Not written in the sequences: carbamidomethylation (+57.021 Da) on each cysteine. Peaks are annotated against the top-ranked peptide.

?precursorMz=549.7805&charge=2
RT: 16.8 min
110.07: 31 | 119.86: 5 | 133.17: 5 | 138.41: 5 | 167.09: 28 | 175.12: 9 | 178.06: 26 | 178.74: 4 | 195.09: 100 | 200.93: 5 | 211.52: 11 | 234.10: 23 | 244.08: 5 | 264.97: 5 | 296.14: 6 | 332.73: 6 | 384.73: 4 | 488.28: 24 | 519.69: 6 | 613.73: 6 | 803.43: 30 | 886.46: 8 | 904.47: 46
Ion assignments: b2 = 195.09, y8 = 904.47, imm H = 110.07, y7 = 803.43, a2 = 167.09, y4 = 488.28, y1 = 175.12, y8-H2O = 886.46, b3 = 296.14
Candidates, best first:
1. GHTTVDELAR (confidence 0.85)
Chemical formula: C45H75N15O17 | Calculated monoisotopic mass: 1097.5465 Da | Precursor error: -0.1 ppm | Share of listed intensity explained: 71% | Protein: Plectin (PLEC, Q15149) | Precursor neutral mass: 1097.546 Da | Residues the ladder does not order: G1-H2, T4-D6, E7-A9

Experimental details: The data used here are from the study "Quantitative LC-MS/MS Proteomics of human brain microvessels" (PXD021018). Sample species: Homo sapiens. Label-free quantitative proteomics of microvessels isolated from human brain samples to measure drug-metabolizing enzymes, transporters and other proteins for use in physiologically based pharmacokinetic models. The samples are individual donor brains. Conditions of this sample: material: brain microvessels; extract: tryptic peptides (FASP). Protein cleavage by trypsin. How were the spectra acquired? On Q Exactive HF, using HCD.